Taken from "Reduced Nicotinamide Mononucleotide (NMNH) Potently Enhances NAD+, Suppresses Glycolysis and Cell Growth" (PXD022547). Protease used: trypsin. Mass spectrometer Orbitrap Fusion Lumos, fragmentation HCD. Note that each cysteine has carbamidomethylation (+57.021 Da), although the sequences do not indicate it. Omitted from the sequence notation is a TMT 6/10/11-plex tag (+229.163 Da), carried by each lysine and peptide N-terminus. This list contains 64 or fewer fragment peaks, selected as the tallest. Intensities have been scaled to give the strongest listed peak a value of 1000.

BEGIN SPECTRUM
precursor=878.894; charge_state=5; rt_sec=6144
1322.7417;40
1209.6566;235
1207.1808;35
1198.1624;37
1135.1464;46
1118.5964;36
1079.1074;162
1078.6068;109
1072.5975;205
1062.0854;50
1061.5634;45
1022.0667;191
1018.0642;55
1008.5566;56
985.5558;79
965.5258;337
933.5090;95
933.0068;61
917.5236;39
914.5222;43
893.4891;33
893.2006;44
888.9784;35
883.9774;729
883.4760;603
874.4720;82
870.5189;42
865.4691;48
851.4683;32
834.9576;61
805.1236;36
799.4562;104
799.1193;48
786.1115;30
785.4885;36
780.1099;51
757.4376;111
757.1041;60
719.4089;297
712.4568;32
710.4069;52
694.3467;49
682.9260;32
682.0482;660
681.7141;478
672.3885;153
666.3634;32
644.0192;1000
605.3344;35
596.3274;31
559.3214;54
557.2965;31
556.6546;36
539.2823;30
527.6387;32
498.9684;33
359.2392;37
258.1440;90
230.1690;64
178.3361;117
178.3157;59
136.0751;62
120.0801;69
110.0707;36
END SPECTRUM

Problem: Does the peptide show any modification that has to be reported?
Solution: Negative.

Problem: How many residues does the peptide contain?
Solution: Number of residues: 37.

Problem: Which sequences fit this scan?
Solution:
  QLLQSAHKESSFDIILSGLVPGSTTLHSAEILAEIAR: confident

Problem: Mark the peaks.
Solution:
359.2392,y3
559.3214,y5
785.4885,y7
914.5222,y8
985.5558,y9
1072.5975,y10
1209.6566,y11
605.3344,y11²⁺
1322.7417,y12
834.9576,y16²⁺
883.4760,y17²⁺
933.0068,y18²⁺
1018.0642,y20²⁺
1061.5634,y21²⁺
712.4568,b4
870.5189,b6
682.9260,b8²⁺
527.6387,b10³⁺
556.6546,b11³⁺
965.5258,b13²⁺
644.0192,b13³⁺
1022.0667,b14²⁺
681.7141,b14³⁺
1078.6068,b15²⁺
719.4089,b15³⁺
1135.1464,b16²⁺
757.1041,b16³⁺
786.1115,b17³⁺
1207.1808,b18²⁺
805.1236,b18³⁺
596.3274,y11-H2O²⁺
874.4720,y17-H2O²⁺
1198.1624,b18-H2O²⁺
258.1440,int. LSG
557.2965,int. PGSTTL
110.0707,Imm-H
120.0801,Imm-F
230.1690,cleaved tag
682.0482,b14³⁺ isotope
757.4376,b16³⁺ isotope
883.9774,y17²⁺ isotope
933.5090,y18²⁺ isotope
1079.1074,b15²⁺ isotope

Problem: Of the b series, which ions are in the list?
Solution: b4, b6, b8, b10, b11, b13, b14, b15, b16, b17 and b18.

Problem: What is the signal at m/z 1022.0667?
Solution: The peak at m/z 1022.0667 belongs to b14²⁺, i.e. the first 14 residues (QLLQSAHKESSFDI), charge 2+.

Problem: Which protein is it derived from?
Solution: Anamorsin (CIAPIN1, Q6FI81), residues 49 to 85.